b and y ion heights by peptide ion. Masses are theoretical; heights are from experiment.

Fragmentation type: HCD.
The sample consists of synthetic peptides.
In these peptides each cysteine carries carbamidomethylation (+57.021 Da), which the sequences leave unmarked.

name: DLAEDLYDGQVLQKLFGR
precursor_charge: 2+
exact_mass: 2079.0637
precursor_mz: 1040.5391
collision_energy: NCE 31
mz_array: [175.119, 229.118, 232.140, 300.155, 379.209, 429.198, 492.293, 544.225, 573.343, 620.388, 630.857, 657.309, 712.388, 748.446, 768.930, 820.372, 826.444, 861.531, 890.965, 926.484, 935.399, 960.599, 983.026, 992.421, 1088.657, 1120.479, 1145.679, 1219.548, 1260.706, 1332.632, 1423.769, 1536.853, 1651.880]
intensity_array: [11, 63, 41, 54, 64, 32, 57, 74, 16, 50, 5, 54, 23, 49, 49, 18, 31, 64, 32, 34, 15, 42, 20, 3, 15, 11, 100, 14, 85, 2, 60, 13, 9]
ion: ["y1", "b2", "y2", "b3", "y3", "b4", "y4", "b5", "y10^2", "y5", "y11^2", "b6", "y12^2", "y6", "y13^2", "b7", "y14^2", "y7", "y15^2", "y16^2", "b8", "y8", "y17^2", "b9", "y9", "b10", "y10", "b11", "y11", "b12", "y12", "y13", "y14"]

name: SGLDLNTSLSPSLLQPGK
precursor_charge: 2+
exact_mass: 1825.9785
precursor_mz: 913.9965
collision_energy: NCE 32
mz_array: [145.061, 147.113, 204.134, 258.145, 301.187, 373.172, 429.246, 486.256, 542.330, 600.299, 701.346, 742.446, 839.499, 901.463, 926.531, 988.495, 1039.615, 1126.647, 1227.694, 1341.737, 1454.821]
intensity_array: [4, 11, 12, 14, 100, 35, 11, 11, 9, 3, 5, 3, 39, 3, 30, 4, 11, 25, 20, 16, 3]
ion: ["b2", "y1", "y2", "b3", "y3", "b4", "y4", "b5", "y5", "b6", "b7", "y7", "y8", "b9", "y9", "b10", "y10", "y11", "y12", "y13", "y14"]

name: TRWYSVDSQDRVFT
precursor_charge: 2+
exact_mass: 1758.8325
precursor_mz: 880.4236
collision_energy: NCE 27
mz_array: [258.156, 267.134, 522.303, 697.826, 747.360, 820.894, 829.900, 852.421, 908.426, 967.448, 1153.548, 1238.544, 1502.691]
intensity_array: [13, 8, 35, 29, 8, 37, 43, 96, 100, 12, 14, 37, 14]
ion: ["b2", "y2", "y4", "b11^2", "b12^2", "b13^2", "y13^2", "y7", "b7", "y8", "y10", "b10", "y12"]

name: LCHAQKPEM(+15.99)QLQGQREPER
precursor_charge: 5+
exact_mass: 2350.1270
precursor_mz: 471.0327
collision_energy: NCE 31
mz_array: [175.119, 274.122, 401.214, 407.712, 411.181, 436.223, 463.230, 482.218, 482.737, 494.239, 500.252, 538.595, 556.255, 556.794, 581.293, 610.277, 620.284, 726.346]
intensity_array: [28, 3, 20, 6, 7, 56, 8, 3, 4, 4, 100, 5, 23, 17, 8, 7, 15, 3]
ion: ["y1", "b2", "y3", "y6^2", "b3", "y7^2", "y11^3", "b4", "b8^2", "b12^3", "y8^2", "y13^3", "b9^2", "y9^2", "y14^3", "b5", "b10^2", "b18^3"]

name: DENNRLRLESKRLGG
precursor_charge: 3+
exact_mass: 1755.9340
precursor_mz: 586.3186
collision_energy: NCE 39
mz_array: [133.061, 245.077, 246.145, 309.190, 315.136, 430.253, 449.728, 508.304, 530.341, 564.846, 570.791, 617.373, 629.264, 678.355, 746.416, 812.948, 859.500]
intensity_array: [39, 76, 14, 20, 9, 9, 43, 49, 20, 77, 32, 100, 20, 45, 53, 16, 51]
ion: ["y2", "b2", "y3", "y6^2", "b5^2", "y8^2", "b7^2", "y9^2", "y5", "y10^2", "b9^2", "y6", "b5", "b11^2", "y7", "b13^2", "y8"]

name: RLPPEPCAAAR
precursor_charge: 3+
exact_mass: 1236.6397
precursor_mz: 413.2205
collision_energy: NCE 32
mz_array: [175.119, 184.126, 232.653, 246.156, 270.192, 274.634, 317.193, 323.160, 367.245, 388.230, 464.298, 541.277, 548.261, 593.341, 645.314, 774.356]
intensity_array: [23, 12, 4, 4, 100, 1, 10, 27, 20, 33, 1, 1, 40, 38, 57, 1]
ion: ["y1", "b3^2", "b4^2", "y2", "b2", "y5^2", "y3", "y6^2", "b3", "y4", "b4", "y10^2", "y5", "b5", "y6", "y7"]

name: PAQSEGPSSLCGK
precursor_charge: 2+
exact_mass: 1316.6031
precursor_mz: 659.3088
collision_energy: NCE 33
mz_array: [147.113, 169.097, 204.134, 297.156, 364.165, 374.687, 384.188, 403.197, 477.249, 513.230, 564.281, 570.252, 575.264, 651.313, 748.366, 754.337, 805.387, 934.430, 1021.462, 1114.483, 1149.521, 1220.558]
intensity_array: [17, 56, 27, 72, 58, 9, 19, 4, 17, 17, 20, 6, 6, 15, 46, 5, 100, 32, 86, 6, 21, 30]
ion: ["y1", "b2", "y2", "b3", "y3", "y7^2", "b4", "y8^2", "y4", "b5", "y5", "b6", "y11^2", "y6", "y7", "b8", "y8", "y9", "y10", "b11", "y11", "y12"]

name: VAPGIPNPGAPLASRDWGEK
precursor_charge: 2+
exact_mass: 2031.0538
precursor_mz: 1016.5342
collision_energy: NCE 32
mz_array: [147.113, 171.113, 268.166, 325.187, 333.177, 438.271, 519.256, 535.324, 579.799, 615.317, 649.367, 692.354, 749.376, 790.384, 797.902, 854.444, 874.478, 877.416, 882.955, 931.481, 948.453, 967.000, 1158.590, 1229.627, 1286.649, 1383.702, 1497.745, 1513.812, 1594.797]
intensity_array: [1, 2, 24, 17, 3, 20, 13, 1, 1, 1, 2, 32, 3, 1, 88, 6, 3, 3, 1, 100, 3, 6, 27, 2, 3, 21, 3, 1, 33]
ion: ["y1", "b2", "b3", "b4", "y3", "b5", "y4", "b6", "y10^2", "y11^2", "b7", "y13^2", "y14^2", "y6", "y15^2", "y16^2", "b10", "y7", "y17^2", "y18^2", "y8", "y19^2", "y10", "y11", "y12", "y13", "y14", "b16", "y15"]